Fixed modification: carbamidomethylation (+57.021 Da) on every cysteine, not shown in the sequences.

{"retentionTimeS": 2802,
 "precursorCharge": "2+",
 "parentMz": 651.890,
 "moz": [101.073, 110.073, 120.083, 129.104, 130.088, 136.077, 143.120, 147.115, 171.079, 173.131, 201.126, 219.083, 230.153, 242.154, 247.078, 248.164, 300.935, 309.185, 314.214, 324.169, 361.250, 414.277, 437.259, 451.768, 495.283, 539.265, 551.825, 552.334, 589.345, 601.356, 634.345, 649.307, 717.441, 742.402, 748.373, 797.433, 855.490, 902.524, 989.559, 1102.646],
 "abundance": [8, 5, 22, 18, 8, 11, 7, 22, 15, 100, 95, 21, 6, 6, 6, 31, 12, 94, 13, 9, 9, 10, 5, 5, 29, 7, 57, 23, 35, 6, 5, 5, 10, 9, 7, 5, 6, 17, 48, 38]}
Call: TVISGQKPMITK (prob. 90%)
PTMs: none
Molecular formula: C57H103N15O17S
Share of listed intensity explained: 66%
Bonds covered: 9 of 11
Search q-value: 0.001
Protein's organism: Carnobacterium maltaromaticum
Observed mass: 1301.765 Da
Order not fixed by the main ion series: G5-Q6, P8-M9
Marked peaks:
  101.073 immonium Q
  129.104 y1-H2O
  130.088 y1-NH3
  147.115 y1
  173.131 a2
  201.126 b2
  230.153 y2-H2O
  248.164 y2
  314.214 b3
  361.250 y3
  451.768 y8++
  495.283 y9++
  551.825 y10++
  589.345 y5
  601.356 y11++
  717.441 y6
  902.524 y8
  989.559 y9
  1102.646 y10

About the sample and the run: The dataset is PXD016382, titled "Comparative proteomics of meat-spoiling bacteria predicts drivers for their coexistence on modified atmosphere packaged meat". Experimental condition: material: bacterial cells; medium: meat simulation medium; time: exponential growth phase. Proteins were cut into peptides with trypsin. Spectra were acquired by HCD fragmentation; the instrument was Q Exactive HF-X.